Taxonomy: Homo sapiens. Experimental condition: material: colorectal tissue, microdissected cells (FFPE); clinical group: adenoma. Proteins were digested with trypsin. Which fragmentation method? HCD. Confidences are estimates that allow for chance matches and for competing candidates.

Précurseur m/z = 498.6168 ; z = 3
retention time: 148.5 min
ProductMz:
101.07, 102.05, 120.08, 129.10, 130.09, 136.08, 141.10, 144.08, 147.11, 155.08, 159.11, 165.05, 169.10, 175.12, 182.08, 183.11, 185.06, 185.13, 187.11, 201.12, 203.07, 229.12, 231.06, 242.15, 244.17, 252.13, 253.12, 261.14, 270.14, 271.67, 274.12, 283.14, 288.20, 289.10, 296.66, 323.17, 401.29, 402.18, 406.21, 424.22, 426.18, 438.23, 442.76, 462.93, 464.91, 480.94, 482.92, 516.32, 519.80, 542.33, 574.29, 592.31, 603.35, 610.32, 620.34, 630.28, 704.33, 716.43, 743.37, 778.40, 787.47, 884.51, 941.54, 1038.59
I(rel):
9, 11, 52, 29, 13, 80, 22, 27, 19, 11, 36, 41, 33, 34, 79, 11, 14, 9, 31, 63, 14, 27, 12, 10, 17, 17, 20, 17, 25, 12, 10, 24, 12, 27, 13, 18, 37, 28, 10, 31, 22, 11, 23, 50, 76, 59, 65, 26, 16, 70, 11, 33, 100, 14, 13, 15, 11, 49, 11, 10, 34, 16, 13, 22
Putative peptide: VSPATPGPALSDILR
Assignment confidence: 99%
Other possibilities: none
Chemical formula: C66H112N18O21 | Calculated monoisotopic mass: 1492.8249 Da | Precursor error: +2.4 ppm | Organism: Homo sapiens | Neutral mass: 1492.829 Da | Order not fixed by the main ion series: V1-S2, P3-T5
Explained peaks: y1 (175.12) | y2 (288.20) | y3 (401.29) | y4 (516.32) | y5 (603.35) | y6 (716.43) | y7 (787.47) | y8 (884.51) | y8^2 (442.76) | y9 (941.54) | y10 (1038.59) | y10^2 (519.80) | b2 (187.11) | b7 (610.32) | b9 (778.40) | b2-H2O (169.10) | b5-H2O (438.23) | b7-H2O (592.31) | a2 (159.11) | internal PGP (252.13) | internal PAT (270.14) | internal PGPA (323.17) | internal PATPG (424.22)